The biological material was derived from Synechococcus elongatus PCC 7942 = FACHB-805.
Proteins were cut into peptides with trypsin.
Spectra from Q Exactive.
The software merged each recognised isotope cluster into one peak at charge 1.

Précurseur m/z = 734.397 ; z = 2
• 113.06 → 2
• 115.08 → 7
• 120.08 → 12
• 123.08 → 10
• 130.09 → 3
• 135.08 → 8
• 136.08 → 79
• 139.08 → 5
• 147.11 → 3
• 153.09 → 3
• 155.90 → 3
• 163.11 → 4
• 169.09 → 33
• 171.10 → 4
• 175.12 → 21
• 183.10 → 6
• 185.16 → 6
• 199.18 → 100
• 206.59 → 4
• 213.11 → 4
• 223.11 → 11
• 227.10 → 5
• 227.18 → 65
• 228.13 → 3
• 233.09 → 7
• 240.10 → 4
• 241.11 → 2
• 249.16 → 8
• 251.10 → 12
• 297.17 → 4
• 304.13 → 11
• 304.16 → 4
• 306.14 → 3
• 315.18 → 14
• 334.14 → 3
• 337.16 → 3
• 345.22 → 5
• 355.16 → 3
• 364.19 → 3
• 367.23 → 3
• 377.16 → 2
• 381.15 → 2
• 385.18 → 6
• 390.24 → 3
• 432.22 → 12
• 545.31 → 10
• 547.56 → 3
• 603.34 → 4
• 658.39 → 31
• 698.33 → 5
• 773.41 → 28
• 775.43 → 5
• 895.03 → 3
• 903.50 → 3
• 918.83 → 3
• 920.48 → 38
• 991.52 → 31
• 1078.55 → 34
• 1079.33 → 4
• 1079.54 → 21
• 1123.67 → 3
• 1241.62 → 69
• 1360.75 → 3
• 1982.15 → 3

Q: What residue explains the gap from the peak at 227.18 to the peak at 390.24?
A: The spacing of 163.06 matches tyrosine (Y), whose residue mass is 163.06.

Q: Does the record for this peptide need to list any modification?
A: No reportable modification.

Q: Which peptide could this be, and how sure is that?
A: ILYSAFDLIQER (99%)

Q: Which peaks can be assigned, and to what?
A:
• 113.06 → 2 [unknown]
• 115.08 → 7 [unknown]
• 120.08 → 12 [imm F]
• 123.08 → 10 [unknown]
• 130.09 → 3 [unknown]
• 135.08 → 8 [unknown]
• 136.08 → 79 [imm Y]
• 139.08 → 5 [unknown]
• 147.11 → 3 [unknown]
• 153.09 → 3 [unknown]
• 155.90 → 3 [unknown]
• 163.11 → 4 [unknown]
• 169.09 → 33 [unknown]
• 171.10 → 4 [unknown]
• 175.12 → 21 [y1]
• 183.10 → 6 [unknown]
• 185.16 → 6 [unknown]
• 199.18 → 100 [a2]
• 206.59 → 4 [unknown]
• 213.11 → 4 [unknown]
• 223.11 → 11 [int YS-CO]
• 227.10 → 5 [unknown]
• 227.18 → 65 [b2]
• 228.13 → 3 [unknown]
• 233.09 → 7 [int YS-H2O]
• 240.10 → 4 [unknown]
• 241.11 → 2 [unknown]
• 249.16 → 8 [unknown]
• 251.10 → 12 [int YS]
• 297.17 → 4 [unknown]
• 304.13 → 11 [unknown]
• 304.16 → 4 [y2]
• 306.14 → 3 [unknown]
• 315.18 → 14 [unknown]
• 334.14 → 3 [int AFD]
• 337.16 → 3 [unknown]
• 345.22 → 5 [unknown]
• 355.16 → 3 [unknown]
• 364.19 → 3 [int LYS]
• 367.23 → 3 [unknown]
• 377.16 → 2 [unknown]
• 381.15 → 2 [unknown]
• 385.18 → 6 [unknown]
• 390.24 → 3 [b3]
• 432.22 → 12 [y3]
• 545.31 → 10 [y4]
• 547.56 → 3 [unknown]
• 603.34 → 4 [unknown]
• 658.39 → 31 [y5]
• 698.33 → 5 [unknown]
• 773.41 → 28 [y6]
• 775.43 → 5 [unknown]
• 895.03 → 3 [unknown]
• 903.50 → 3 [unknown]
• 918.83 → 3 [unknown]
• 920.48 → 38 [y7]
• 991.52 → 31 [y8]
• 1078.55 → 34 [y9]
• 1079.33 → 4 [unknown]
• 1079.54 → 21 [unknown]
• 1123.67 → 3 [unknown]
• 1241.62 → 69 [y10]
• 1360.75 → 3 [unknown]
• 1982.15 → 3 [unknown]

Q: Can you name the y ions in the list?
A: y1, y2, y3, y4, y5, y6, y7, y8, y9 and y10.

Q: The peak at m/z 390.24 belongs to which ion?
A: That's b3 at m/z 390.24, in other words the first 3 residues (ILY), charge 1+.

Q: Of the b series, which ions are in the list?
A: b2 and b3.

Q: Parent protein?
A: Small ribosomal subunit protein uS7 (rpsG, Q31PV3), residues 42 to 53.